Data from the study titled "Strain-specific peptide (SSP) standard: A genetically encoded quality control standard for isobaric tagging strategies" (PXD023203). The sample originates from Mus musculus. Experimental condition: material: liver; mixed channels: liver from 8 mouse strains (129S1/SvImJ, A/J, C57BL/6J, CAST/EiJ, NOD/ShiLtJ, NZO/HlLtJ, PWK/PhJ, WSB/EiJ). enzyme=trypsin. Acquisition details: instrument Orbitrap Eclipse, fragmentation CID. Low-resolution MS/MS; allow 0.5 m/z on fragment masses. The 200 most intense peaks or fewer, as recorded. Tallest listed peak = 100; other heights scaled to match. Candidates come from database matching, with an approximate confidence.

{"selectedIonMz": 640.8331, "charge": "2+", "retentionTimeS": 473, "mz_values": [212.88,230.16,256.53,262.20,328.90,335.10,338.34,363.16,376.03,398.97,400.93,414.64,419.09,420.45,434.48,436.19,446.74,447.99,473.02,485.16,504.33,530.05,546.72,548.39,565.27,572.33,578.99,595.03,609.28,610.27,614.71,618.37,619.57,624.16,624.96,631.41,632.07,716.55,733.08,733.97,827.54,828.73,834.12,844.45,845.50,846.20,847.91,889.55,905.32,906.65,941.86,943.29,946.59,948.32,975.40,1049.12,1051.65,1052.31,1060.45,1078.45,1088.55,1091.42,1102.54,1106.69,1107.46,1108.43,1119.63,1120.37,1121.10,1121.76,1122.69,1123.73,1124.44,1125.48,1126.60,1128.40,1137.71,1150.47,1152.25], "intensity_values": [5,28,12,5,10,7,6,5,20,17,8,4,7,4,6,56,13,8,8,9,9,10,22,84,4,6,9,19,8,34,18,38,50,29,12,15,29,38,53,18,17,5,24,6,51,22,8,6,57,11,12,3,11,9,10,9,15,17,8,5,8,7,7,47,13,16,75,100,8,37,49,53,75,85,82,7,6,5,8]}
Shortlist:
- (tmtpro)-AATPAETC(cam)R: 99%
Chemical formula: C46[13C]7H90N14[15N]2O18S | Precursor mass error: +0.1 ppm | Share of listed intensity explained: 29% | Source protein: Leucine-rich repeat flightless-interacting protein 1 (Lrrfip1, Q3UZ39) | Protein's organism: Mus musculus | Neutral mass: 1279.652 Da | Residues the ladder does not order: A2-T3, P4-A5
Interpreted peaks:
mz,ion
548.39,b3
905.32,y8
436.19,y3
733.08,y6
845.50,b6
1106.69,b8
716.55,b5
632.07,precursor-H2O 2+
376.03,b1
733.97,y6 isotope
827.54,b6-H2O
946.59,b7
1088.55,b8-H2O
335.10,y2
828.73,b6-H2O isotope
565.27,y4